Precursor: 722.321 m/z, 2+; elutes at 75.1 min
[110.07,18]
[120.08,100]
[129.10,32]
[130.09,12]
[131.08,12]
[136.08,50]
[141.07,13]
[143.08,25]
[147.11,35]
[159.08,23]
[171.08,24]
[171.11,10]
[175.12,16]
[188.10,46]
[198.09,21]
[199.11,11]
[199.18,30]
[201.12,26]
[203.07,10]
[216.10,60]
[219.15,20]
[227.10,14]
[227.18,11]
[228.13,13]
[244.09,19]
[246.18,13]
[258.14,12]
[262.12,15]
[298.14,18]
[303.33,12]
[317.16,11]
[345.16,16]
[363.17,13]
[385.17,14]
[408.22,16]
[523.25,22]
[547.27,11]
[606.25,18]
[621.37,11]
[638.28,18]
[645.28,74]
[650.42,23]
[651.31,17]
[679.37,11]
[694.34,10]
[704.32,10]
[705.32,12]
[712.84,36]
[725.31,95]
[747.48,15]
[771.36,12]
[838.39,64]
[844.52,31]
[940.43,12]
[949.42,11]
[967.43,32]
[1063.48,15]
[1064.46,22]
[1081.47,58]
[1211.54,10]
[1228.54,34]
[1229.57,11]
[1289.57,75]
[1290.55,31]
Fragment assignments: 147.11: y(1) +K, 408.22: y(3) +NF, 523.25: y(4) +D, 638.28: y(5) +D, 725.31: y(6) +S, 838.39: y(7) +I, 967.43: y(8) +E, 1081.47: y(9) +N, 1228.54: y(10) +F, 216.10: b(2) +NT, 363.17: b(3) +F, 606.25: b(5) +NE, 129.10: y(1)-H2O, 130.09: y(1)-NH3, 949.42: y(8)-H2O, 1064.46: y(9)-NH3, 198.09: b(2)-H2O, 345.16: b(3)-H2O, 188.10: a(2), 201.12: int. IS, 203.07: int. SD, 244.09: int. NE, 262.12: int. FN, 120.08: imm. F
Best match: NTFNEISDDNFK
Match confidence: confident, 99%
Next best: none
Modifications: none
Molecular formula: C62H90N16O24
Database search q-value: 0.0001
Precursor neutral mass: 1442.627 Da

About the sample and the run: Digested with trypsin. How were the ions fragmented? By HCD.